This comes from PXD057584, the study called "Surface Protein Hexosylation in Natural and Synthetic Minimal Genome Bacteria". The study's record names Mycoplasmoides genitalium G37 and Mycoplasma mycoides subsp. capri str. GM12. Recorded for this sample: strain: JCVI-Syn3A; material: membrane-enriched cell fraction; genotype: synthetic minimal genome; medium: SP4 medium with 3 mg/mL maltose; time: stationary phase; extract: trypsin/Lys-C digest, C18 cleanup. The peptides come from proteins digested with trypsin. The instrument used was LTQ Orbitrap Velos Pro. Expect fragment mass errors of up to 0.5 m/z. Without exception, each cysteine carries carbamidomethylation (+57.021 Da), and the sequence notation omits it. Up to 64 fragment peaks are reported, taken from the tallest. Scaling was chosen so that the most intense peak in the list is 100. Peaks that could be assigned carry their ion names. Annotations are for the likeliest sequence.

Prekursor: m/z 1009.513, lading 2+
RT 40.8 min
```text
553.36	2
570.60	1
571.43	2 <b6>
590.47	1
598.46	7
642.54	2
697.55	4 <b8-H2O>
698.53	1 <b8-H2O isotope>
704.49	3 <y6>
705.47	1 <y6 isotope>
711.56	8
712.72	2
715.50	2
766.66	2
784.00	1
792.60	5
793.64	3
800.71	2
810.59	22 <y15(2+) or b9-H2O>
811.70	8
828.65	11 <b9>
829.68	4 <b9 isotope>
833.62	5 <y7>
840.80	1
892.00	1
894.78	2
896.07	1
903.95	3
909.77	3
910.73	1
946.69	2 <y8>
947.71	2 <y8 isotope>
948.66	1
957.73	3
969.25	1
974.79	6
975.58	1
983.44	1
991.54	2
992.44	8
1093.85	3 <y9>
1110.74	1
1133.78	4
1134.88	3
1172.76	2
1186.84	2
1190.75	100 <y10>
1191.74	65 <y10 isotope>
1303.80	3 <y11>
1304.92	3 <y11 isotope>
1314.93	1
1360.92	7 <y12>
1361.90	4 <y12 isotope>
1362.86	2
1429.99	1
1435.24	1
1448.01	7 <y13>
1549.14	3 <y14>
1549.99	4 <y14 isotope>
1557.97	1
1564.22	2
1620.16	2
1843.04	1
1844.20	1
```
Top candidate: IVSVATSGIPFLENDDANR
Posterior probability: 99%
Molecular formula: C87H140N24O31 | Calculated mass: 2017.0116 Da | Explained intensity: 70% | Cleavages seen: 9 of 18 | Measured neutral mass: 2017.011 Da | Residues the ladder does not order: I1-A5, N14-R19